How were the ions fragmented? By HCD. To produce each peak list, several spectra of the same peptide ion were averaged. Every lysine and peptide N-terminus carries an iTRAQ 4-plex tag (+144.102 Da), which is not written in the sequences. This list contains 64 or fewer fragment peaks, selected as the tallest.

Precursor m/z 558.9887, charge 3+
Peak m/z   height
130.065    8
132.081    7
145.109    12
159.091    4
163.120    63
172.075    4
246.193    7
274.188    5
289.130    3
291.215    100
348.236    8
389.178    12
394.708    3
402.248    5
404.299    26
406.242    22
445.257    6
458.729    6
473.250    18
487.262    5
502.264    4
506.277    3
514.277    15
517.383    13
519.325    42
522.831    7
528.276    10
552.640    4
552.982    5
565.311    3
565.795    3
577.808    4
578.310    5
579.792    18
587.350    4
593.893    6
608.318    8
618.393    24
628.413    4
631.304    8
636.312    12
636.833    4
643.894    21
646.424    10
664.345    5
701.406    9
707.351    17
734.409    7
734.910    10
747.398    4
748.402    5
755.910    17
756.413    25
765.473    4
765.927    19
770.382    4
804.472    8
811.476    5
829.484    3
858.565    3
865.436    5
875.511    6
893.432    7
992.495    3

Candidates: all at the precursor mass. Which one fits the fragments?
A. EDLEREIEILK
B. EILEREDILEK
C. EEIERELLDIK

Select A (EDLEREIEILK).

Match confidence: 99%
Peak labels: 291.215 y1, 404.299 y2, 517.383 y3, 646.424 y4, 522.831 y7++, 587.350 y8++, 643.894 y9++, 701.406 y10++, 389.178 b2, 502.264 b3, 631.304 b4, 458.729 b6++, 579.792 b8++, 274.188 y1-NH3, 628.413 y4-H2O, 770.382 b5-NH3, 552.982 prec-H2O+++, 528.276 int LERE, 145.109 tag ion